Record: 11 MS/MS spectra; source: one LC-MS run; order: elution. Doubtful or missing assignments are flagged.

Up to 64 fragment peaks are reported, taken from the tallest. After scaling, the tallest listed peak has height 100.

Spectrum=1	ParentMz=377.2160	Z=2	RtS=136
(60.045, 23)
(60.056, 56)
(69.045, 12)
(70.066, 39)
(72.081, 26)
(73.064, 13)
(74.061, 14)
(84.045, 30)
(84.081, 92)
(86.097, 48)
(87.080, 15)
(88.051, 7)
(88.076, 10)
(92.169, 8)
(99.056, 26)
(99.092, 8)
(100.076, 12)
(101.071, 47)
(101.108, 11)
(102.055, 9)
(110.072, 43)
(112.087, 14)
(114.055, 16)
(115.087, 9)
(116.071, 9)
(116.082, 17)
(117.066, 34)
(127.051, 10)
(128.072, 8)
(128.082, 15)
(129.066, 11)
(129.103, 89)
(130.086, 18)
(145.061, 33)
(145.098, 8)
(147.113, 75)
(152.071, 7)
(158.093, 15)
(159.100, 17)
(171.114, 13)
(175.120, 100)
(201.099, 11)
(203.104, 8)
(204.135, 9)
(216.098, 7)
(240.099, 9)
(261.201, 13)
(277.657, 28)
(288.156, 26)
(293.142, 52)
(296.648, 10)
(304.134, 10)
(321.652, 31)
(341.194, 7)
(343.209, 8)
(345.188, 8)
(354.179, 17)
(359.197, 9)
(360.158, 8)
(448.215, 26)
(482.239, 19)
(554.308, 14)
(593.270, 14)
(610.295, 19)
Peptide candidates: no confident match

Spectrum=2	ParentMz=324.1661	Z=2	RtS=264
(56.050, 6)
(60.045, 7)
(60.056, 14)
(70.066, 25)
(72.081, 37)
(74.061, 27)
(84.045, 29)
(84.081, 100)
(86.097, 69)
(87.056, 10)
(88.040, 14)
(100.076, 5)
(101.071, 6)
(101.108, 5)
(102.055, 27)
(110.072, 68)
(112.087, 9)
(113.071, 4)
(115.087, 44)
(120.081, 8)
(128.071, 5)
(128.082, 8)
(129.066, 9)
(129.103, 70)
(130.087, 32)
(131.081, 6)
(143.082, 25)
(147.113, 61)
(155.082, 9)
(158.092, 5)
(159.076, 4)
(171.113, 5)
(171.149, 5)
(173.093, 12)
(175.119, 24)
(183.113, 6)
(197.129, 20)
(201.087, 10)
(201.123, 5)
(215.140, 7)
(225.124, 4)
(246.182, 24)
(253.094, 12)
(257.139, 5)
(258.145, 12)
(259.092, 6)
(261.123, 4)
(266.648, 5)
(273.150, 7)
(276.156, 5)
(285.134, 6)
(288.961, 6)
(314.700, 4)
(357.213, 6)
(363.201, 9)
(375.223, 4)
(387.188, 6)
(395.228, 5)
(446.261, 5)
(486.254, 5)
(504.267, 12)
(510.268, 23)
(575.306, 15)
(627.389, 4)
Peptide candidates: none found

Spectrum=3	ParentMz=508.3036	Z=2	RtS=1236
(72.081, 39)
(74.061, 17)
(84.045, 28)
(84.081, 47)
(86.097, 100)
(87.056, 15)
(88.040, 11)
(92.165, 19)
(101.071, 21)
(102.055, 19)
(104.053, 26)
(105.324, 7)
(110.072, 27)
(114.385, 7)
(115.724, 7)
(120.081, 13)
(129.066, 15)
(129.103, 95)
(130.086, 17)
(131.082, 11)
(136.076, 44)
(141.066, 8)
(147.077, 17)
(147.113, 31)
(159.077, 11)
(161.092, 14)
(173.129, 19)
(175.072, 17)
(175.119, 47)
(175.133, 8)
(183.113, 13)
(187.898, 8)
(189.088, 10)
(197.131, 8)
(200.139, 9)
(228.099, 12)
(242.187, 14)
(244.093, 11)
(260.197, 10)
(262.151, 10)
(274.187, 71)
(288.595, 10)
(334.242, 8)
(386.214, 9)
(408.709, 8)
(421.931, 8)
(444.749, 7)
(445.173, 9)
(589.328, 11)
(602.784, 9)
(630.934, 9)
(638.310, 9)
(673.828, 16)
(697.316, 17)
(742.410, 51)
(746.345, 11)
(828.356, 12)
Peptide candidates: unknown

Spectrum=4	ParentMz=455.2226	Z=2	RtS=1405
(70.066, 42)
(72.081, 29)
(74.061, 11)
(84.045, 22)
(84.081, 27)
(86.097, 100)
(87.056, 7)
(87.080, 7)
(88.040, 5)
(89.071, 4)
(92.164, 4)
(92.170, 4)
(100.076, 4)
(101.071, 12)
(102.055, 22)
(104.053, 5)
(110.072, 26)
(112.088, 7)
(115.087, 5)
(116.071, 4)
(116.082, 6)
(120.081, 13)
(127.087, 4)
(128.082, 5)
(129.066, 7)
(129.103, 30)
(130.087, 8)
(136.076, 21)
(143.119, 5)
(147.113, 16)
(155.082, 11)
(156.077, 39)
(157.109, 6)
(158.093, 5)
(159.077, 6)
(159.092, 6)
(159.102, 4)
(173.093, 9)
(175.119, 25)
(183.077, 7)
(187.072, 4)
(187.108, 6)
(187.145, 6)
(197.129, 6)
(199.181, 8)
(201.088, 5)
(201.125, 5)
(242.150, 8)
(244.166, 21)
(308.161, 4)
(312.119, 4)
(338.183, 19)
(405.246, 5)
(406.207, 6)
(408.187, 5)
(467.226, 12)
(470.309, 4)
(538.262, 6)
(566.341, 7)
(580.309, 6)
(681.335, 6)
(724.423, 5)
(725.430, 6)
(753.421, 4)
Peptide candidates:
* EAEIEYR | 80%
Explained peaks:
- y1+, 175.119
- y2+, 338.183
- y3+, 467.226
- y4+, 580.309
- b2+, 201.088
- y1-H2O+, 157.109
- y1-NH3+, 158.093
- b2-H2O+, 183.077
- b3-H2O+, 312.119
- a1+, 102.055
- a2+, 173.093
- Imm-E-H2O, 84.045
- Imm-L/I, 86.097
- Imm-R-NH3, 112.088
- Imm-Y, 136.076

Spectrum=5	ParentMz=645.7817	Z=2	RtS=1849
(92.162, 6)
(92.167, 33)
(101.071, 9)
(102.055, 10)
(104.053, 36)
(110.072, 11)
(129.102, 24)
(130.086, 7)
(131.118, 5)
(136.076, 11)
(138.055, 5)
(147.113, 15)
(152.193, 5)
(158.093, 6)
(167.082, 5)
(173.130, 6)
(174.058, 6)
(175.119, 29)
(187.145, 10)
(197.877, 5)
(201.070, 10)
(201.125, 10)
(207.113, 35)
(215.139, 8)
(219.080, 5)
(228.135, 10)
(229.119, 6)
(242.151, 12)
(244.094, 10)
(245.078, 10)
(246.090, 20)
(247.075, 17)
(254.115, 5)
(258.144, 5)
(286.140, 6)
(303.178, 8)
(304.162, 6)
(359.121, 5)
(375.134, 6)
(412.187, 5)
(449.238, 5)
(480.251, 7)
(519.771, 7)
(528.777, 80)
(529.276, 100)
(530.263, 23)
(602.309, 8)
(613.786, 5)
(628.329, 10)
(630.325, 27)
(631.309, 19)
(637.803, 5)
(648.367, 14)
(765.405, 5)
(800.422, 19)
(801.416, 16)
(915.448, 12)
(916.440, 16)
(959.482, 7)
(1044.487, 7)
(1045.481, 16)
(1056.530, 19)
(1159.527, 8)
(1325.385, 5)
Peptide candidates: unidentified

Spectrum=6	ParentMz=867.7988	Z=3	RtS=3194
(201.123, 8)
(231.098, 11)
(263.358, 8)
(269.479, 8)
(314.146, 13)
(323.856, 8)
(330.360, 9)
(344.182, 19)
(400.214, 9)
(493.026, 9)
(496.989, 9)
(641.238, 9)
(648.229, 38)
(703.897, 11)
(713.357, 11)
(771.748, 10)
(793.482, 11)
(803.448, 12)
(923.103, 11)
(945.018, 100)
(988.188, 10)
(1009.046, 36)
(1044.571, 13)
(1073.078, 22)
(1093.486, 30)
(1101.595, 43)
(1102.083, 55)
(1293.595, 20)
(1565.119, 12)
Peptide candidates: none found

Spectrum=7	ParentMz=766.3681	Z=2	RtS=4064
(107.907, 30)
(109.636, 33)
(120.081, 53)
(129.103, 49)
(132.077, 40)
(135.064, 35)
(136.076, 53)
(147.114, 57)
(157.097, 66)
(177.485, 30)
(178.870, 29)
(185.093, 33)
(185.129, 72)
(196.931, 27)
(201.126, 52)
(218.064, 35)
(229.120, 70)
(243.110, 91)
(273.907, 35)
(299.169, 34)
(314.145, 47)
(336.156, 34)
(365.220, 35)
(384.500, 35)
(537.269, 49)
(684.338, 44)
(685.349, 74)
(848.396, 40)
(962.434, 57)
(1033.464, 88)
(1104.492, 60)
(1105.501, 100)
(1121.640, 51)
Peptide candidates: unknown

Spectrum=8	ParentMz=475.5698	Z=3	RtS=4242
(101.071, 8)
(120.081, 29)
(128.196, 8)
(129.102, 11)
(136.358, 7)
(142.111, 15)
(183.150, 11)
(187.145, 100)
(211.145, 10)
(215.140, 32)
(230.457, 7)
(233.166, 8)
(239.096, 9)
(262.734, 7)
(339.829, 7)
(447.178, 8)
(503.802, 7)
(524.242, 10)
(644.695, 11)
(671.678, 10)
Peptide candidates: none found

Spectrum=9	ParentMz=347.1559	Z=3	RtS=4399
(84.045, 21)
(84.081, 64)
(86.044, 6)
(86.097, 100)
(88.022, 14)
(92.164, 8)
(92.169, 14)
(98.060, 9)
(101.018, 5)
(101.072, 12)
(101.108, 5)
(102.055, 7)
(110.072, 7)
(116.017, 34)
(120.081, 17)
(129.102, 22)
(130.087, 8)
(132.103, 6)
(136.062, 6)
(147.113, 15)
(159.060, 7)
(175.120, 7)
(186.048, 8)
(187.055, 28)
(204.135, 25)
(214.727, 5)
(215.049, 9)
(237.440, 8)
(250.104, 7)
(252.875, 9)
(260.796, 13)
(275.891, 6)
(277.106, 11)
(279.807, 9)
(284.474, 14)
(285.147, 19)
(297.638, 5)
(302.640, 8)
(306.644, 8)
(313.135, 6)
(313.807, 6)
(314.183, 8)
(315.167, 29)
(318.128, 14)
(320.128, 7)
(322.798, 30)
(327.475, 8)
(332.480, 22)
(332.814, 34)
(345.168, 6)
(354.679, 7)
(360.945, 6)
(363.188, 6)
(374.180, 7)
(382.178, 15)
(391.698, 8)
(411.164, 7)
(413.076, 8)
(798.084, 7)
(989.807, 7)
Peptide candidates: unidentified

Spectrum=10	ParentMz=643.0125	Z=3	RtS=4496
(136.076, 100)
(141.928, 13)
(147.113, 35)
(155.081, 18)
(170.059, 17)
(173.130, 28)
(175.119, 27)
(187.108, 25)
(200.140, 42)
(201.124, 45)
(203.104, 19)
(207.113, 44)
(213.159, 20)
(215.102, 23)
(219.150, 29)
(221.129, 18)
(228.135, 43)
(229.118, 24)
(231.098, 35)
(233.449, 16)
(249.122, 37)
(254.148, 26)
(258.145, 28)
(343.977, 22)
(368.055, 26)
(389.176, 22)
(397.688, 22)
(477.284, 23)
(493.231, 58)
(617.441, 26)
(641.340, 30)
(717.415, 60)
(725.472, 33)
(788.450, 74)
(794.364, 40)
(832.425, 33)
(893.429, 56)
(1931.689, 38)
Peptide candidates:
* TVHC(cam)QPAVFVASLAAVEK | 90%
Monoisotopic mass: 1926.0033 Da | Protein match: Malonyl-CoA-acyl carrier protein transacylase, mitochondrial (Mcat, Q8R3F5) | Residues: 115-132 | Species: Mus musculus
Explained peaks:
- y1+, 147.113
- y7+, 717.415
- y8+, 788.450
- b2+, 201.124
- b7+, 794.364
- b7++, 397.688
- b8+, 893.429
- y2-H2O+, 258.145
- b7-NH3++, 389.176
- a2+, 173.130

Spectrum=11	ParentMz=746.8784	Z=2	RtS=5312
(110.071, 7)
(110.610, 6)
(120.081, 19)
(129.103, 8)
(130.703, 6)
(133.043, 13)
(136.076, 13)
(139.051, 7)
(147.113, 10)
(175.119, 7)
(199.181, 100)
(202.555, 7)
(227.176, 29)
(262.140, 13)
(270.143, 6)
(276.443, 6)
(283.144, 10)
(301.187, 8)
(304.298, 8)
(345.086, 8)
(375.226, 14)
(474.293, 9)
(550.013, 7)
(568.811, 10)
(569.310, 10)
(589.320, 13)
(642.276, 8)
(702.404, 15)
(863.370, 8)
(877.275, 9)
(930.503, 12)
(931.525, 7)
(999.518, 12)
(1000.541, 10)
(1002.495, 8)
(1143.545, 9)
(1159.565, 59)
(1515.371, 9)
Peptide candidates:
* KWM(ox)SQNPMVLDK | 55%
* KWMSQNPM(ox)VLDK | 20%
Same sequence; the site is what is uncertain.
Explained peaks (best match):
- y1+, 147.113
- y2+, 262.140
- y3+, 375.226
- y4+, 474.293
- y1-H2O+, 129.103

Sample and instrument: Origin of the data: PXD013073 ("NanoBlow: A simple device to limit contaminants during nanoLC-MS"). The sample was prepared from Mus musculus. The proteins were cleaved with trypsin. Instrument and fragmentation method: Q Exactive, HCD.